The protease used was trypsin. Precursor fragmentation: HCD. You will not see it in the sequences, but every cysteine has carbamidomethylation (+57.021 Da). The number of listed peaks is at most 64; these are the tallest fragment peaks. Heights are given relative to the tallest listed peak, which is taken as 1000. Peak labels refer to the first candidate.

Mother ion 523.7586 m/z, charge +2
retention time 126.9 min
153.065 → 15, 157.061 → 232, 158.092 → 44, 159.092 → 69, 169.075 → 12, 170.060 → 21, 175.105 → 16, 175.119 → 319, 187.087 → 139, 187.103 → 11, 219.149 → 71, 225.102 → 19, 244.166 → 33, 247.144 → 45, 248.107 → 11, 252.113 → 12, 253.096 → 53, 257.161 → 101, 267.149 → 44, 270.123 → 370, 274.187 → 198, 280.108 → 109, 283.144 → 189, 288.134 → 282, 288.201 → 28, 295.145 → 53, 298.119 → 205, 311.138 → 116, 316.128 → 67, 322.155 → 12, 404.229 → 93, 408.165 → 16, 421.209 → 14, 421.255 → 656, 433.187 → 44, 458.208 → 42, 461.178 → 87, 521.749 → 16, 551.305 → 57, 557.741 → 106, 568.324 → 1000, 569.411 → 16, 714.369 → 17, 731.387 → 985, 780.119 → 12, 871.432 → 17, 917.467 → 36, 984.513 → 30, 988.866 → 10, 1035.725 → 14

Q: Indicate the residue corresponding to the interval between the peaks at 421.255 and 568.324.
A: The distance between the peaks is 147.069, which fits the residue mass of phenylalanine (F), 147.068.

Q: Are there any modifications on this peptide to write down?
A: No, nothing to report.

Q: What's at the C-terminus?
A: R = arginine.

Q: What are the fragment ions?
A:
- y1-17, 158.092
- immonium W, 159.092
- y1, 175.119
- int. FV-28, 219.149
- int. FV, 247.144
- y2-17, 257.161
- int. FF-28, 267.149
- y2, 274.187
- int. YF-28, 283.144
- a2, 288.134
- int. FF, 295.145
- b2-18, 298.119
- int. YF, 311.138
- b2, 316.128
- y3-17, 404.229
- y3, 421.255
- int. YFF, 458.208
- b3-18, 461.178
- y4, 568.324
- y5, 731.387
- y6, 917.467

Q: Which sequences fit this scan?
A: EWYFFVR
Certainty: confident, 99%
Competing matches: none found